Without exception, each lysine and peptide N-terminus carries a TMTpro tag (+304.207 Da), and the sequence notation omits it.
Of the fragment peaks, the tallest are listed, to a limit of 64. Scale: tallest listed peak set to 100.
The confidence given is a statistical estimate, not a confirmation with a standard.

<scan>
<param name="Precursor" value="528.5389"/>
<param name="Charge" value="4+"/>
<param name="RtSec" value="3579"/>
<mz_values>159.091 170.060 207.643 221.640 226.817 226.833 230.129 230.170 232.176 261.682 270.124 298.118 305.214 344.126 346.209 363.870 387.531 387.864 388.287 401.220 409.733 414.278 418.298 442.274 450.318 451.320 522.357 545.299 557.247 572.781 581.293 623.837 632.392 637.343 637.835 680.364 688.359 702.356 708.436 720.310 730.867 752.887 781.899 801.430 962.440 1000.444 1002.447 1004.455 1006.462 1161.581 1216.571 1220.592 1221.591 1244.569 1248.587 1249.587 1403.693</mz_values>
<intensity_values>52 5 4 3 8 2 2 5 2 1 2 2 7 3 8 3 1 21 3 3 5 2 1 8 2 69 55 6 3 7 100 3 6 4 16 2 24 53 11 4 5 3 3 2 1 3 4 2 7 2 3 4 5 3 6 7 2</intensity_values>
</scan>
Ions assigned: 159.091 Imm-W | 221.640 b1 2+ | 261.682 y2 2+ | 305.214 whole tag | 344.126 int(PMD) | 346.209 y3-NH3 2+ | 387.864 b7 3+ | 401.220 b4-NH3 2+ | 409.733 b4 2+ | 414.278 a1 | 442.274 b1 | 451.320 y1 | 522.357 y2 | 572.781 b7-NH3 2+ | 581.293 b7 2+ | 637.835 b8 2+ | 702.356 b9 2+ | 708.436 y3 | 801.430 b4-NH3 | 1161.581 b7 | 1403.693 b9
Leading candidate: HYGRPMDIEWAK [very strong]
PTMs: only the fixed ones
Formula: C84[13C]14H149N21[15N]4O24S
Calculated monoisotopic mass: 2110.1279 Da
Cleavages seen: 7 of 11

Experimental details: Proteolytic enzyme: trypsin. Spectrometer: Orbitrap Fusion Lumos.